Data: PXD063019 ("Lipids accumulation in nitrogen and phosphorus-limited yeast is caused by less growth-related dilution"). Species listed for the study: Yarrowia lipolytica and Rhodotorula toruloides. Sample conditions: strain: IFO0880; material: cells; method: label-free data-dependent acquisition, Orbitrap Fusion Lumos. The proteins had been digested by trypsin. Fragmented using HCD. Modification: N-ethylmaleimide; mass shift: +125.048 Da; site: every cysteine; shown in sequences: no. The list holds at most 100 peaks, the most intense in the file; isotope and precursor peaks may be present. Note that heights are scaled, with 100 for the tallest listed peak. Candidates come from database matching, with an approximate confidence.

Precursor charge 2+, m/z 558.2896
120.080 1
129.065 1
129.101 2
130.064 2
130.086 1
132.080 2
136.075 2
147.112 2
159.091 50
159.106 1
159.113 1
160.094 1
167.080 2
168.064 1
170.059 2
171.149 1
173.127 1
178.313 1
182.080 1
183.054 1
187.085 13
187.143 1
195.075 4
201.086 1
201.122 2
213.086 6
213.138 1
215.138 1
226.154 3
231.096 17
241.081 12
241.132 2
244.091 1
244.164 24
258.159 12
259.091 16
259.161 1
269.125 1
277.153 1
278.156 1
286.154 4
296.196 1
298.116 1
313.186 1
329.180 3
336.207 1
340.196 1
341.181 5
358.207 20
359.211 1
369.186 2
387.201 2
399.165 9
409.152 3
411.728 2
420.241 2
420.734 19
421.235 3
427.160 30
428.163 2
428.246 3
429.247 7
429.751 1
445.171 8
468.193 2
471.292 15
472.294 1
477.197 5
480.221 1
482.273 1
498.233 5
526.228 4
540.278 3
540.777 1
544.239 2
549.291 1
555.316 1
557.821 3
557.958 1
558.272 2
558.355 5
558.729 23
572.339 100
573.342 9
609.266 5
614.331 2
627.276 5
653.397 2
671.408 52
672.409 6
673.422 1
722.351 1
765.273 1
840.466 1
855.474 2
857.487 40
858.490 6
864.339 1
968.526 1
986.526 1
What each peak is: y5 = 572.339, y6 = 671.408, immonium W = 159.091, y7 = 857.487, b3-H2O = 427.160, y2 = 244.164, y3 = 358.207, y7-NH3²⁺ = 420.734, a2 = 231.096, b2 = 259.091, y4 = 471.292, internal WV-CO = 258.159, b2-H2O = 241.081, y5 13C = 573.342, b3 = 445.171, y7²⁺ = 429.247, y7 13C = 858.490, y6 13C = 672.409, b5-H2O = 627.276, y3-NH3 = 341.181, internal WV = 286.154, b4-H2O = 526.228, internal VTIN = 428.246, internal TIN = 329.180, y7-NH3²⁺ 13C = 421.235, y2-H2O = 226.154, y1 = 147.112, y6-H2O = 653.397, b3-H2O 13C = 428.163, internal WVT = 387.201, internal VT = 201.122, y7-H2O²⁺ = 420.241, y1-H2O = 129.101, b4 = 544.239, internal TI-CO = 187.143, y4 13C = 472.294, y8 = 986.526, immonium W 13C = 160.094, y7²⁺ 13C = 429.751, internal TI = 215.138, y6²⁺ = 336.207, internal VT-CO = 173.127, y1-NH3 = 130.086, internal WV-CO 13C = 259.161, y3-H2O = 340.196, y5-NH3 = 555.316, y3 13C = 359.211, y8-H2O = 968.526, y7-NH3 = 840.466
Best candidate: EEWVTINPK
Conf.: 0.99
Chemical formula: C51H78N12O16
Mass error: -1.1 ppm
Intensity explained: 79%
Observed mass: 1114.565 Da